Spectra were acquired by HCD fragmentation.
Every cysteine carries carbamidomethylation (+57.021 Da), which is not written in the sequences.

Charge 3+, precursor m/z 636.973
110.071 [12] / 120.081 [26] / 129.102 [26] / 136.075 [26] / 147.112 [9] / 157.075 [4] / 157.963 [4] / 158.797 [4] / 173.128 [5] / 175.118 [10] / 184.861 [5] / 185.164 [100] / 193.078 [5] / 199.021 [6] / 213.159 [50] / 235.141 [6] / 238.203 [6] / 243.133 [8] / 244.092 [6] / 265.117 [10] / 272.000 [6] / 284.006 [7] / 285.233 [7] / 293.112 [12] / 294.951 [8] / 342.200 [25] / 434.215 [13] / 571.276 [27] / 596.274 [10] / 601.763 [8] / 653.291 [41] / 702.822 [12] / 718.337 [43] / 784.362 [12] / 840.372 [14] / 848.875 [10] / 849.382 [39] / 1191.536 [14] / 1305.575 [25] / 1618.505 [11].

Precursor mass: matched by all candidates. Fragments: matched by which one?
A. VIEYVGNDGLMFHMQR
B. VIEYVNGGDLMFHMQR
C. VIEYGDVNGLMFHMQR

Candidate B: VIEYVNGGDLMFHMQR.

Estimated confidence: 99%
Matched peaks: 185.164 -> a2; 213.159 -> b2; 718.337 -> y5; 653.291 -> y11(2+); 849.382 -> y6; 571.276 -> y4; 136.075 -> imm(Y); 120.081 -> imm(F); 342.200 -> b3; 1305.575 -> y11; 840.372 -> y14-17(2+); 1191.536 -> y10; 434.215 -> y3; 784.362 -> y13(2+); 293.112 -> int(EY); 110.071 -> imm(H); 702.822 -> y12(2+); 596.274 -> y10(2+); 265.117 -> int(EY-28); 175.118 -> y1; 848.875 -> y14(2+); 243.133 -> int(IE)